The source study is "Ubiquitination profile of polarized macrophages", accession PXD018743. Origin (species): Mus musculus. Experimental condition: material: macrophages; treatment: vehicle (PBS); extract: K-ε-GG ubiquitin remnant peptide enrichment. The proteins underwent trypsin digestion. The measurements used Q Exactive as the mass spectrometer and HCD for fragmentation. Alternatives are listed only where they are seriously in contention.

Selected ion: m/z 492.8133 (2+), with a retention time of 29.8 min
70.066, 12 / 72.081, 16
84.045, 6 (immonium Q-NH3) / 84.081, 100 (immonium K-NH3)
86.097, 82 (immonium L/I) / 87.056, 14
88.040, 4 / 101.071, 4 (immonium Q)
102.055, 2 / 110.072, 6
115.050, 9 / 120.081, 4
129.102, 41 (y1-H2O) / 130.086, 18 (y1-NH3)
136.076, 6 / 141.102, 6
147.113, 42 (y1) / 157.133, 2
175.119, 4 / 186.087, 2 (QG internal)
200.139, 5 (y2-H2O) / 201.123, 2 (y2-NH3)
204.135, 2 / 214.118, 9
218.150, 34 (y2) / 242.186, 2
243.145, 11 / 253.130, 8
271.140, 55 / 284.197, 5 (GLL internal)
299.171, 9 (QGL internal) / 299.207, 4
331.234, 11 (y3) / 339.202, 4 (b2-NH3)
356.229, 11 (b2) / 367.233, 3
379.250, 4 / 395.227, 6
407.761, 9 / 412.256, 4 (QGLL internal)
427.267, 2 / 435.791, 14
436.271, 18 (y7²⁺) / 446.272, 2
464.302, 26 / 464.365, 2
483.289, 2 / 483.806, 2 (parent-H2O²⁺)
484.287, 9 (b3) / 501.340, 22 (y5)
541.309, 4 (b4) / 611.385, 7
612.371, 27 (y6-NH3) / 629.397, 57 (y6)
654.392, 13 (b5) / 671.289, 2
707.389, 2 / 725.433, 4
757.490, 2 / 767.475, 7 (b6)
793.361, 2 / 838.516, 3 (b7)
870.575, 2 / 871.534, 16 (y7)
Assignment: LK(gg)QGLLAK (prob. 0.99)
Mods: a diglycine remnant of ubiquitin on K2; Theoretical neutral mass: 983.6128 Da; Mass error: -0.7 ppm; Bonds covered: 7 of 7; Species: Mus musculus; Neutral mass: 983.612 Da; Order not shown by the fragments: none